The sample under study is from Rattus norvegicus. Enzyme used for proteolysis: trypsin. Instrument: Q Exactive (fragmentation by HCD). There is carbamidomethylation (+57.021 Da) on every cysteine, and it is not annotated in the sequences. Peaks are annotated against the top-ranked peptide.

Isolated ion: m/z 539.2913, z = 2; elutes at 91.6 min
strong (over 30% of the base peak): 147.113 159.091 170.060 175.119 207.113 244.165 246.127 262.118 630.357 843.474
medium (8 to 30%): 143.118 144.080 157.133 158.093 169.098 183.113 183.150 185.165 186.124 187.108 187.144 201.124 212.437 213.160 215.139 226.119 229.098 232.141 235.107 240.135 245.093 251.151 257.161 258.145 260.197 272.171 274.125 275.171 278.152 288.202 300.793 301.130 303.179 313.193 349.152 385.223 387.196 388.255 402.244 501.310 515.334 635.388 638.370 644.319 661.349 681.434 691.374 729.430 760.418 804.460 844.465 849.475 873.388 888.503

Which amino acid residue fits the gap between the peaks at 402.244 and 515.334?
Gap of 113.090 observed, consistent with residue mass 113.084 for leucine or isoleucine (L/I).

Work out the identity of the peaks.
207.113 a2 | 630.357 y6 | 175.119 y1 | 843.474 y8 | 515.334 y5 | 729.430 y7 | 402.244 y4 | 235.107 b2 | 158.093 y1-NH3 | 303.179 y3 | 349.152 b3 | 232.141 y2 | 385.223 y4-NH3

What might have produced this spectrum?
1. SFNVDLVAGR, 0.90

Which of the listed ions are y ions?
y1, y2, y3, y4, y5, y6, y7 and y8.

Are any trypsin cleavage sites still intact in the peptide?
None were missed.